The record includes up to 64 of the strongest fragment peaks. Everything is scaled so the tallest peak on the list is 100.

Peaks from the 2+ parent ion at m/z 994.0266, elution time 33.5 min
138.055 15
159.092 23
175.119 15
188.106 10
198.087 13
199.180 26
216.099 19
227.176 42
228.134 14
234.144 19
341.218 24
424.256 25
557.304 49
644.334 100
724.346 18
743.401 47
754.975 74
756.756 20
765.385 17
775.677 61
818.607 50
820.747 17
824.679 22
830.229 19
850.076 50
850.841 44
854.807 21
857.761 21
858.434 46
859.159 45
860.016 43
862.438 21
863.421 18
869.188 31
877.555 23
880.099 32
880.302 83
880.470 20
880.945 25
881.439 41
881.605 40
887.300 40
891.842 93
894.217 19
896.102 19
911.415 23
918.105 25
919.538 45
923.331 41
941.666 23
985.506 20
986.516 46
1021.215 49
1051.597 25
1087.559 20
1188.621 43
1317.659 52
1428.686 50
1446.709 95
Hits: {"LLNTVEETTKDVSGLH[+15.9949]SK": "70%", "something unlisted": "30%"}
Observed mass: 1986.039 Da
Assigned peaks: y2 at 234.14, y5 at 557.30, y6 at 644.33, y7 at 743.40, y8 at 858.43, y9 at 986.52, y10 at 1087.56, y11 at 1188.62, y12 at 1317.66, y13 at 1446.71, y16++ at 880.95, b2 at 227.18, b3 at 341.22, y13-H2O at 1428.69, b4-H2O at 424.26, a2 at 199.18, precursor-NH3++ at 985.51, y16++ isotope at 881.44

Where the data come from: Sample origin: Homo sapiens. Sample details: strain: HEK293T; material: cells; treatment: paclitaxel (mitotic arrest); time: mitosis; medium: DMEM with 10% fetal bovine serum; extract: anti-FLAG immunoprecipitation, in-gel digest. enzyme=trypsin. MS/MS on Q Exactive HF, fragmentation by HCD.